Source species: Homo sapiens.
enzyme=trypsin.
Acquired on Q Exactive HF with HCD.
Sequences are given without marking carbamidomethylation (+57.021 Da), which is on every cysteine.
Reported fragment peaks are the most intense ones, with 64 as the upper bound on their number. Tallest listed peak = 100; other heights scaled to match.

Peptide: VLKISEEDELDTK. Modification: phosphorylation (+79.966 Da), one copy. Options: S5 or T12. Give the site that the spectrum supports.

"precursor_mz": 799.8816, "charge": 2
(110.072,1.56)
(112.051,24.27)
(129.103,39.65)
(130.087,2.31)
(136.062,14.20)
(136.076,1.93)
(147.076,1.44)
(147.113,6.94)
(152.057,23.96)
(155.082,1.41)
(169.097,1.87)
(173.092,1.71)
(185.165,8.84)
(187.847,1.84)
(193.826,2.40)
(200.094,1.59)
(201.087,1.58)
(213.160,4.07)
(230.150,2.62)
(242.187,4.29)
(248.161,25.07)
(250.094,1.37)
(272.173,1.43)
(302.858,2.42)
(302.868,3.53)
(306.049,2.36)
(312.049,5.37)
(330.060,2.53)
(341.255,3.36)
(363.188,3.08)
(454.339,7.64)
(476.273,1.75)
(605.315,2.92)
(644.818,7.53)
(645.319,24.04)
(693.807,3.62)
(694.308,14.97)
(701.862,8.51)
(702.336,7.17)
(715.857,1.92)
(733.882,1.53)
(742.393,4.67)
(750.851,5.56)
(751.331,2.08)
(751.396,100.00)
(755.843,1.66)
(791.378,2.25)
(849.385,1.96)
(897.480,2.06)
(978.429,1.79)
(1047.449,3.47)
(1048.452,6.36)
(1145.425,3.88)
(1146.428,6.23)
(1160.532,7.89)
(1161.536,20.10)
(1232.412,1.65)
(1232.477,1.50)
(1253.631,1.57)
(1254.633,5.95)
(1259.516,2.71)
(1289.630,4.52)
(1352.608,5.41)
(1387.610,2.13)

S5 carries the modification: VLKIS[Phospho]EEDELDTK. On the basis of y2 at 248.161, y3 at 363.188 and y5 at 605.315, the site that fits is S5, not T12.

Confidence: confident
Identified fragments: y1-18 129.103, y1-17 130.087, y1 147.113, a2 185.165, b2 213.160, y2-18 230.150, y2 248.161, b3 341.255, y3 363.188, b4 454.339, y4 476.273, y5 605.315, y11-98^2+ 644.818, y11^2+ 693.807, y6-18 702.336, y7 849.385, y8 978.429, y9-98 1047.449, y9 1145.425, y10-98 1160.532, b11-98 1253.631